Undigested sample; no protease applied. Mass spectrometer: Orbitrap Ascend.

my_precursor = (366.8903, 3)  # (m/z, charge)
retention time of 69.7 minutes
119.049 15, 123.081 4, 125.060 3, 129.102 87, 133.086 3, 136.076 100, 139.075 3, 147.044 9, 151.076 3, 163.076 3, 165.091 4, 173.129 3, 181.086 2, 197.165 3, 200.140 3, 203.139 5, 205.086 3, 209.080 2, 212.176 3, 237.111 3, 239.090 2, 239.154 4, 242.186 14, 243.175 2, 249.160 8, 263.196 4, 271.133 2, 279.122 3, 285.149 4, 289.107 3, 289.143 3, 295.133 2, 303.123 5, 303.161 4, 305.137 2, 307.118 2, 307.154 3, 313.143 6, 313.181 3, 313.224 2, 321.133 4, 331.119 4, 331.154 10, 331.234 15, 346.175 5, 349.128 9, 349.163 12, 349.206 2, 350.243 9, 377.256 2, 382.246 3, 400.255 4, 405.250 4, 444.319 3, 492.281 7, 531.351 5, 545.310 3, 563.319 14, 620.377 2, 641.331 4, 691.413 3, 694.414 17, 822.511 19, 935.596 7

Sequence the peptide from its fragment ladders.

The uncharged mass of the precursor at m/z 366.8903 (3+) is 1097.649 Da.

y series, read from the C-terminus, beginning at water plus a proton (19.018):
y2 203.139: +184.121 = perhaps A + L/I (order unknown)
y3 331.234: +128.095 = K
y4 444.319: +113.085 = L/I
y5 531.351: +87.032 = S
y6 694.414: +163.063 = Y
y7 822.511: +128.097 = K
y8 935.596: +113.085 = L/I
From the last y ion to the intact peptide (MH+): 163.06 = Y

Sequence with mass gaps: YLKYSLK(184.121 Da). L is written for L/I.

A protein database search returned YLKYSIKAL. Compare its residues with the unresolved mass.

AL accounts for the 184.121 gap (calc. 184.121).
Peptide mass: 1097.648 Da (calculated).

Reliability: secure
Explained peaks: imm(Y) 136.076, y7 822.511, y6 694.414, y3 331.234, a2 249.160, y8 935.596, int. LKYS 492.281, y5 531.351, y2 203.139, b3 405.250, int. SIKA 400.255, y4 444.319, a3 377.256, y3-H2O 313.224